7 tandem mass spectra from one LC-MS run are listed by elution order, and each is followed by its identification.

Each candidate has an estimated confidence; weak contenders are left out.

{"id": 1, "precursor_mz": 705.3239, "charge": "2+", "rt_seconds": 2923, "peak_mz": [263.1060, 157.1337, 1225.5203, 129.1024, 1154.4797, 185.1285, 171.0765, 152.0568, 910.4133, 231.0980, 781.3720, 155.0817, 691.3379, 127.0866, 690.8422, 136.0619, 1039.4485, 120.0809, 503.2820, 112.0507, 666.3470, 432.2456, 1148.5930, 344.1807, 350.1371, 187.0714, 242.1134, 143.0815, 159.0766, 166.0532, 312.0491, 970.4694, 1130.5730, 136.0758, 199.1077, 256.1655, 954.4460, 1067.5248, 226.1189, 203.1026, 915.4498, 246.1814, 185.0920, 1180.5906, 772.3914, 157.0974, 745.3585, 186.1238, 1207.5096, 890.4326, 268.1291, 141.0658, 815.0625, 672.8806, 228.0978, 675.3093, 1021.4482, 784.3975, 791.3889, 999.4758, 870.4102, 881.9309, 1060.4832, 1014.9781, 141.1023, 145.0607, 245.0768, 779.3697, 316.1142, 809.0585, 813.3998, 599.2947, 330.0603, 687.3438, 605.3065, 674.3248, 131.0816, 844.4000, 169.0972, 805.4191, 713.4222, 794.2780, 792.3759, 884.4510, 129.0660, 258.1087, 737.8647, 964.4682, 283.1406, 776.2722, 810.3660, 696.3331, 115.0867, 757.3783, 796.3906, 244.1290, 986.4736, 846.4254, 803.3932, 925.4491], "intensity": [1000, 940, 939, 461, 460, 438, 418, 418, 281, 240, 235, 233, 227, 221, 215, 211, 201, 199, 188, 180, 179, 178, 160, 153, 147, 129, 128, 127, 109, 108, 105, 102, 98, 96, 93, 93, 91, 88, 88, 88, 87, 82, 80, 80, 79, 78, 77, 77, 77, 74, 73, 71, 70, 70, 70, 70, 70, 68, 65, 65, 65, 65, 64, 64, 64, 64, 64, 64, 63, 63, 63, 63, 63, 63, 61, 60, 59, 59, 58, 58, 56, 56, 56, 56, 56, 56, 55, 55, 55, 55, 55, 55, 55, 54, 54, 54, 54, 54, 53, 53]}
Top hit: AIADEEDYAGEVK (0.99)
Calculated monoisotopic mass: 1408.6358 Da | Cleavages seen: 9 of 12 | Source protein: Protein disulfide-isomerase A4 (PDIA4, P13667) | Observed mass: 1408.633 Da
Identified fragments: y1-H2O at 129.1024, imm(Y) at 136.0758, a2 at 157.1337, b2 at 185.1285, y2 at 246.1814, b3 at 256.1655, int(AGE) at 258.1087, int(ADE) at 316.1142, int(DYA) at 350.1371, y4 at 432.2456, y5 at 503.2820, y6 at 666.3470, y7 at 781.3720, y8 at 910.4133, y9-H2O at 1021.4482, y9 at 1039.4485, y10 at 1154.4797, y11-H2O at 1207.5096, y11 at 1225.5203

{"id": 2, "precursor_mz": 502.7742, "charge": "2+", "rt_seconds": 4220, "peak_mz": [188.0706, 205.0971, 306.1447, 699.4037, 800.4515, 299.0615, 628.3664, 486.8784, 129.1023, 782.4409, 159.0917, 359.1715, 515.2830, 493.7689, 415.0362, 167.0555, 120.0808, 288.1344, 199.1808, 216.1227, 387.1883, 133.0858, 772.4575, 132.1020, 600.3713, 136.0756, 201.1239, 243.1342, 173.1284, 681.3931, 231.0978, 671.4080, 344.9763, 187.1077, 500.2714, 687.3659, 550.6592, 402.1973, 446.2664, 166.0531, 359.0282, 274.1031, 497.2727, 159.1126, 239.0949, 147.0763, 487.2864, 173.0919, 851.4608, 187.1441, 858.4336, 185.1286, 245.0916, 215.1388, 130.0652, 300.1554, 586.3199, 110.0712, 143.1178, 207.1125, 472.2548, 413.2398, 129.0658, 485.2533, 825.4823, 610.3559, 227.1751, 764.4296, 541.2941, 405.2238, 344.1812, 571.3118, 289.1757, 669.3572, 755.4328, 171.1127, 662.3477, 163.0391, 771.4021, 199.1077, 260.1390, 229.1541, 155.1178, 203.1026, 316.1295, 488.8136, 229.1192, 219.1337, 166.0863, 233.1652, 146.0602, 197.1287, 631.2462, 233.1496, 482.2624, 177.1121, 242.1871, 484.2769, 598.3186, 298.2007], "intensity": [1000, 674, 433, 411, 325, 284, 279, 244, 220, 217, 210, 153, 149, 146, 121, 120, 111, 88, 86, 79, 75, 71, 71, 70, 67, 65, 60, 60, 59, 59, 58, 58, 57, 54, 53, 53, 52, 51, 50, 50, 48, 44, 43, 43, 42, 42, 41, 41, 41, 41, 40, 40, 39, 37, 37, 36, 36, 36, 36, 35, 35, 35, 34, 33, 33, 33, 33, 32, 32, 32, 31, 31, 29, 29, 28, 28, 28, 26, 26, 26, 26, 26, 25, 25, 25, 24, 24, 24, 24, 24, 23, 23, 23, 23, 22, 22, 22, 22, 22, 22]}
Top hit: KSGELLATW (0.99)
Calculated monoisotopic mass: 1003.5338 Da | Cleavages seen: 5 of 8 | Source protein: Serine/threonine-protein kinase SIK2 (SIK2, Q9H0K1) | Observed mass: 1003.534 Da
Identified fragments: imm(W) at 159.0917, int(AT) at 173.0919, int(LA) at 185.1286, b2-NH3 at 199.1077, int(LL-CO) at 199.1808, y1 at 205.0971, int(EL-CO) at 215.1388, int(LL) at 227.1751, int(EL) at 243.1342, int(SGE) at 274.1031, y2-H2O at 288.1344, int(GEL) at 300.1554, y2 at 306.1447, y3-H2O at 359.1715, int(SGEL) at 387.1883, b4 at 402.1973, int(GELL) at 413.2398, y4-H2O at 472.2548, a5 at 487.2864, precursor-H2O^2 at 493.7689, b5-H2O at 497.2727, b5 at 515.2830, a6 at 600.3713, b6-H2O at 610.3559, b6 at 628.3664, a7 at 671.4080, b7-H2O at 681.3931, b7 at 699.4037, y7-H2O at 771.4021, a8 at 772.4575, b8-H2O at 782.4409, b8 at 800.4515, y8-H2O at 858.4336

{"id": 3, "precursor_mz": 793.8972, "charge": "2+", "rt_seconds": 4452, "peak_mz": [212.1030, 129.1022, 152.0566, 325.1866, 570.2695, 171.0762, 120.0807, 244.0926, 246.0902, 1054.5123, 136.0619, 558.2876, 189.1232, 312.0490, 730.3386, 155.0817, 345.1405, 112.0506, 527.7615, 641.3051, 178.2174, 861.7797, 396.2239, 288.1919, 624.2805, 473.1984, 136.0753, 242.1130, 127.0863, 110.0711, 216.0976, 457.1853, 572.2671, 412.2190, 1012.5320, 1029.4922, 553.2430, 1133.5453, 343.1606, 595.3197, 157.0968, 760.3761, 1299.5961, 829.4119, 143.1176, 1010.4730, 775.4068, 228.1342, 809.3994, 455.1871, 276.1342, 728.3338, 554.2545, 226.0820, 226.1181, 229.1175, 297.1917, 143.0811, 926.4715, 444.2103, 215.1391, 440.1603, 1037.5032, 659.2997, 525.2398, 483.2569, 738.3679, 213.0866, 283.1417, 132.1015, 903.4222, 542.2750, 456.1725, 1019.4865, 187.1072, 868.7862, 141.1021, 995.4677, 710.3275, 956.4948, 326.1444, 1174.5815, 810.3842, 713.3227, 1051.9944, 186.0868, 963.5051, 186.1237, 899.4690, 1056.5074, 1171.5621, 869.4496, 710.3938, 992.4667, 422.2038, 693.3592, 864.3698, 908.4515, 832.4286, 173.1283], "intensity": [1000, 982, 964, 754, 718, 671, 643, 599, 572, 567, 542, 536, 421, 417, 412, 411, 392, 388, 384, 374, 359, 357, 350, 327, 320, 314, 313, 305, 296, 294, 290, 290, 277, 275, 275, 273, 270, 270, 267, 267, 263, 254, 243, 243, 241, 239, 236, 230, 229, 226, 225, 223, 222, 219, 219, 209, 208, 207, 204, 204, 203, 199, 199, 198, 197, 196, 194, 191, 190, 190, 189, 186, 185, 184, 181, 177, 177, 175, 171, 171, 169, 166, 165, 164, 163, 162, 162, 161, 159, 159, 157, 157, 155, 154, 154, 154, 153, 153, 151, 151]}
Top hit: MNPNIASVQTNEVGL (0.99)
Calculated monoisotopic mass: 1585.7770 Da | Cleavages seen: 10 of 14 | Source protein: Carbamoyl-phosphate synthase [ammonia], mitochondrial (CPS1, P31327) | Observed mass: 1585.780 Da
Identified fragments: y1 at 132.1015, y2 at 189.1232, b2 at 246.0902, y3 at 288.1919, b4-NH3 at 440.1603, b4 at 457.1853, a5 at 542.2750, b5-NH3 at 553.2430, b5 at 570.2695, b6-NH3 at 624.2805, b6 at 641.3051, b7-H2O at 710.3275, b7 at 728.3338, y7 at 760.3761, b8-H2O at 809.3994, b8-NH3 at 810.3842, b10 at 1056.5074, b12 at 1299.5961

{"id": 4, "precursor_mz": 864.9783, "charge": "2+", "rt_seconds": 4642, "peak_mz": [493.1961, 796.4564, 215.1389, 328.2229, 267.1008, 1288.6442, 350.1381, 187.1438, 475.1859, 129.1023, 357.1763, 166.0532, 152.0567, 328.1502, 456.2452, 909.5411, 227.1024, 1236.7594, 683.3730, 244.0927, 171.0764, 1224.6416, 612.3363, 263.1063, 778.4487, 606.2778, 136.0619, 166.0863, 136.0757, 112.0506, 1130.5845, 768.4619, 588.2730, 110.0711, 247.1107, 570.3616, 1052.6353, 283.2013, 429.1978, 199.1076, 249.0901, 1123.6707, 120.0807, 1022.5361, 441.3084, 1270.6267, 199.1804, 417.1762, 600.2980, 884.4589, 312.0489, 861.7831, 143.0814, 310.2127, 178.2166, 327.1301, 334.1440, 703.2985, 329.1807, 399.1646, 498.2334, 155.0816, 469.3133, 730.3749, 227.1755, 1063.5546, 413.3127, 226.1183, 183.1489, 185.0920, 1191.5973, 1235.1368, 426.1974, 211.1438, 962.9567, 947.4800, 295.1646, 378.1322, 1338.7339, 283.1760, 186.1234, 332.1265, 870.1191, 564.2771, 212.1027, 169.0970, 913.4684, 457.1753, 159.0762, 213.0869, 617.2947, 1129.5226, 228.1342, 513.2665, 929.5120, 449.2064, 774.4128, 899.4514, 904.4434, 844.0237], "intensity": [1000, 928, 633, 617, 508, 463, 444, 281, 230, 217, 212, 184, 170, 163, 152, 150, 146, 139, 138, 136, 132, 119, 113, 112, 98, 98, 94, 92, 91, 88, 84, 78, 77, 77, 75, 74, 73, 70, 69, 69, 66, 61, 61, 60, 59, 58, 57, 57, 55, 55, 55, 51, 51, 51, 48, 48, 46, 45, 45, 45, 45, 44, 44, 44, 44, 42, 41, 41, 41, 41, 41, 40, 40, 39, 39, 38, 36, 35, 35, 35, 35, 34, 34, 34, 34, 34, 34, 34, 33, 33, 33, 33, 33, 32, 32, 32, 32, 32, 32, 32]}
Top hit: TLLLPETKGVALPETM[Oxidation] (0.99)
Calculated monoisotopic mass: 1727.9379 Da | Cleavages seen: 9 of 15 | Source protein: Solute carrier family 22 member 1 (SLC22A1, O15245) | Observed mass: 1727.942 Da
Identified fragments: y1 at 166.0532, int(LP-CO) at 183.1489, int(KG) at 186.1234, a2 at 187.1438, int(PE-CO) at 199.1076, int(LL-CO) at 199.1804, int(LP) at 211.1438, b2 at 215.1389, int(PE) at 227.1024, int(LL) at 227.1755, int(GVA) at 228.1342, y2-H2O at 249.0901, y2 at 267.1008, b3-H2O at 310.2127, int(PET) at 328.1502, b3 at 328.2229, y3-H2O at 378.1322, a4 at 413.3127, y4-CH4SO at 429.1978, b4 at 441.3084, int(PETK) at 456.2452, y4-H2O at 475.1859, y4 at 493.1961, int(PETKG) at 513.2665, y5-H2O at 588.2730, y5 at 606.2778, int(PETKGV) at 612.3363, b10 at 1052.6353, b11 at 1123.6707, y11 at 1191.5973, y12-CH4SO at 1224.6416, b12 at 1236.7594, y12-H2O at 1270.6267, y12 at 1288.6442

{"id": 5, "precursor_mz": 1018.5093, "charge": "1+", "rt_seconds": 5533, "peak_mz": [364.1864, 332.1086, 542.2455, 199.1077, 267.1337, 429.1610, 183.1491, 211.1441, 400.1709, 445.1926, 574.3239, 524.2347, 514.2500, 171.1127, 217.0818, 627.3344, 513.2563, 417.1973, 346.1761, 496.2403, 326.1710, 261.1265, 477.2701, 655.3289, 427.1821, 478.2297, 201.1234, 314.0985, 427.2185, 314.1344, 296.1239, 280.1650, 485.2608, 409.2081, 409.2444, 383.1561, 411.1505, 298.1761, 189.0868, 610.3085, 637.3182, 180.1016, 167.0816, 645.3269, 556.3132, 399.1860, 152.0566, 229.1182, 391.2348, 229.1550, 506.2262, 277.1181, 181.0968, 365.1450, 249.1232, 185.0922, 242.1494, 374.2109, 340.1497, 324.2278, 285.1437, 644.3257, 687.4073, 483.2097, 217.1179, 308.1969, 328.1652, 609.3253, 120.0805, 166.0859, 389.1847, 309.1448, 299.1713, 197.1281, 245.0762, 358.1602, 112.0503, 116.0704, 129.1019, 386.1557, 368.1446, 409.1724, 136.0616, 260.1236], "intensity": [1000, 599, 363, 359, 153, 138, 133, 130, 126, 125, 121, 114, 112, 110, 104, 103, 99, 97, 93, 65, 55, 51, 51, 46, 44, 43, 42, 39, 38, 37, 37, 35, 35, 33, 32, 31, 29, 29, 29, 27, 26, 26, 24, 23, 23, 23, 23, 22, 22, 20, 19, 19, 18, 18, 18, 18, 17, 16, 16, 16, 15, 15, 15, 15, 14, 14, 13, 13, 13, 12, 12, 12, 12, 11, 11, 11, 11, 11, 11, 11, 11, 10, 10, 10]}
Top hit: SEDLPLPTF (0.99)
Calculated monoisotopic mass: 1017.5019 Da | Cleavages seen: 7 of 8 | Source protein: Cholesteryl ester transfer protein (CETP, P11597) | Observed mass: 1017.502 Da
Identified fragments: imm(F) at 120.0805, y1 at 166.0859, int(PT-CO) at 171.1127, int(PT-H2O) at 181.0968, int(LP-CO) at 183.1491, a2 at 189.0868, int(PT) at 199.1077, int(DL-CO) at 201.1234, int(LP) at 211.1441, b2 at 217.0818, int(DL) at 229.1182, int(ED) at 245.0762, y2-H2O at 249.1232, y2 at 267.1337, int(PLP) at 308.1969, int(LPL) at 324.2278, int(DLP) at 326.1710, b3 at 332.1086, int(EDL-H2O) at 340.1497, y3-H2O at 346.1761, int(EDL) at 358.1602, y3 at 364.1864, int(PLPT) at 409.2444, a4 at 417.1973, b4-H2O at 427.1821, b4 at 445.1926, y4 at 477.2701, a5 at 514.2500, b5-H2O at 524.2347, b5 at 542.2455, y5-H2O at 556.3132, y5 at 574.3239, a6 at 627.3344, b6-H2O at 637.3182, b6 at 655.3289, y6 at 687.4073

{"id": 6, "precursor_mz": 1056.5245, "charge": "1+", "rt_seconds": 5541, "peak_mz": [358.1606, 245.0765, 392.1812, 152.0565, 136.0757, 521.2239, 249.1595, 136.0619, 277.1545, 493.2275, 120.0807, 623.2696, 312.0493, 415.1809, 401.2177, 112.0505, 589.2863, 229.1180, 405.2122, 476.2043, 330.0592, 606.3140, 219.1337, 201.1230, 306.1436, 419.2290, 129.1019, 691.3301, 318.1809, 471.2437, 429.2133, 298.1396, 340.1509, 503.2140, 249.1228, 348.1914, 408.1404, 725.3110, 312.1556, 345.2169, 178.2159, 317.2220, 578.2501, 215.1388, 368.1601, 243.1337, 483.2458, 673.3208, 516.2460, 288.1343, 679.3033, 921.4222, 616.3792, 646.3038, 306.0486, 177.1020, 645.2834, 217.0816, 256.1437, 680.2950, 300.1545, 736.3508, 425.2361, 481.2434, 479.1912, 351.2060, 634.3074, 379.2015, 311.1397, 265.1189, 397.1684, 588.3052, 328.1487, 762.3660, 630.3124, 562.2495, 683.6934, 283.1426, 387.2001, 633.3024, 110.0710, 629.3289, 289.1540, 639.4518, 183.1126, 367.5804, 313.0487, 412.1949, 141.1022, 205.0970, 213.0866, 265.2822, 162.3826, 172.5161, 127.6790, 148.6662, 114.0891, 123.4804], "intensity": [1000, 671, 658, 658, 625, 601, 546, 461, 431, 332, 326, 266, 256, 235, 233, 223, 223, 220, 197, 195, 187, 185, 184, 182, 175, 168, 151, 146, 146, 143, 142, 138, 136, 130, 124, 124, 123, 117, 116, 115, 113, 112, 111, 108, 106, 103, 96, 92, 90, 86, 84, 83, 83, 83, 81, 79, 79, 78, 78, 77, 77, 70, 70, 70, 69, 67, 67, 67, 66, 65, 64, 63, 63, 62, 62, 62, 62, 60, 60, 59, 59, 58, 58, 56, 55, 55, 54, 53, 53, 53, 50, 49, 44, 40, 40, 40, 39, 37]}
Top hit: YLDELGFTV (0.99)
Calculated monoisotopic mass: 1055.5175 Da | Cleavages seen: 6 of 8 | Source protein: 17-beta-hydroxysteroid dehydrogenase type 2 (HSD17B2, P37059) | Observed mass: 1055.517 Da
Identified fragments: imm(F) at 120.0807, imm(Y) at 136.0757, y2-H2O at 201.1230, y2 at 219.1337, a2 at 249.1595, b2 at 277.1545, int(GFT-H2O) at 288.1343, int(ELG) at 300.1545, int(GFT) at 306.1436, int(LGF) at 318.1809, int(LDE-H2O) at 340.1509, y3-H2O at 348.1914, int(LDE) at 358.1606, b3 at 392.1812, y4-H2O at 405.2122, int(DELG) at 415.1809, int(LGFT) at 419.2290, int(LDEL) at 471.2437, a4 at 493.2275, b4-H2O at 503.2140, b4 at 521.2239, a5 at 606.3140, b5 at 634.3074, b6-H2O at 673.3208, b6 at 691.3301, y7-H2O at 762.3660

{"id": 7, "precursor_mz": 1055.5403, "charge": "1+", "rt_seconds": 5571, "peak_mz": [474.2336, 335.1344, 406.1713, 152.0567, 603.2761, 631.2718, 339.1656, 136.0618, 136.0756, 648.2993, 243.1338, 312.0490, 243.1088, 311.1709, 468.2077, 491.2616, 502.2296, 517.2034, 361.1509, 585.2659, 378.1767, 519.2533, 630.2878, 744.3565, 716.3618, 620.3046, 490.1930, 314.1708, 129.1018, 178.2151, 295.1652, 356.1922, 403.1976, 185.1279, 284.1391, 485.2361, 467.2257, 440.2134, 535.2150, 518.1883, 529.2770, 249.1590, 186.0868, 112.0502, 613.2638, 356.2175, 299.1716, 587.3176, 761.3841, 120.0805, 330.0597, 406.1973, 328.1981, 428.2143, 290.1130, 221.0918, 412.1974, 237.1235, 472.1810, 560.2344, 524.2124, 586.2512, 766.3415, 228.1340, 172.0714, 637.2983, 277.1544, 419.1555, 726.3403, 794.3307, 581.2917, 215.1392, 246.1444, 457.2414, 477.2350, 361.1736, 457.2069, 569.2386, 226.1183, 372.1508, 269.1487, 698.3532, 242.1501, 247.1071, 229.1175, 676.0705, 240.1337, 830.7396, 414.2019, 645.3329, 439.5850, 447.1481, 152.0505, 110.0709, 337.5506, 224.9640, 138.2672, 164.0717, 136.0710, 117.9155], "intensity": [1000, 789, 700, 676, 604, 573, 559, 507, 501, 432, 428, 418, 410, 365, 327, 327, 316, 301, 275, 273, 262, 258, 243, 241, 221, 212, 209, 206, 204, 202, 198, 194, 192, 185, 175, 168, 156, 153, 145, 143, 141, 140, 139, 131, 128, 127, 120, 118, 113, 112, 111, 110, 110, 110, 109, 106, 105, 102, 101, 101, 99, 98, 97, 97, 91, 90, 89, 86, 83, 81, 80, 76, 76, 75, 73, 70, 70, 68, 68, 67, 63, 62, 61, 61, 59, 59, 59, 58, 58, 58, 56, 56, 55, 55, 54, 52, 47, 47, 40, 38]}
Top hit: YGNALEIYL (0.99)
Calculated monoisotopic mass: 1054.5335 Da | Cleavages seen: 6 of 8 | Source protein: Vacuolar protein sorting-associated protein 41 homolog (VPS41, P49754) | Observed mass: 1054.533 Da
Identified fragments: imm(Y) at 136.0756, b2 at 221.0918, int(GNA) at 243.1088, y2-H2O at 277.1544, y2 at 295.1652, int(NAL) at 299.1716, int(ALE) at 314.1708, b3 at 335.1344, int(GNAL) at 356.1922, int(LEI) at 356.2175, a4 at 378.1767, b4 at 406.1713, int(EIY) at 406.1973, int(NALE) at 428.2143, a5 at 491.2616, b5-NH3 at 502.2296, b5 at 519.2533, a6 at 620.3046, b6-H2O at 630.2878, b6-NH3 at 631.2718, b6 at 648.2993, b7-NH3 at 744.3565, b7 at 761.3841

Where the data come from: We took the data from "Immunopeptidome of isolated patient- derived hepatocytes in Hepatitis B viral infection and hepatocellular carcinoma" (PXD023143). Biological source: Homo sapiens. Recorded for this sample: extract: HLA-I bound peptides (immunoprecipitation). Which protease was used? None; the peptides were measured undigested. The measurements used Orbitrap Fusion Lumos as the mass spectrometer and HCD for fragmentation.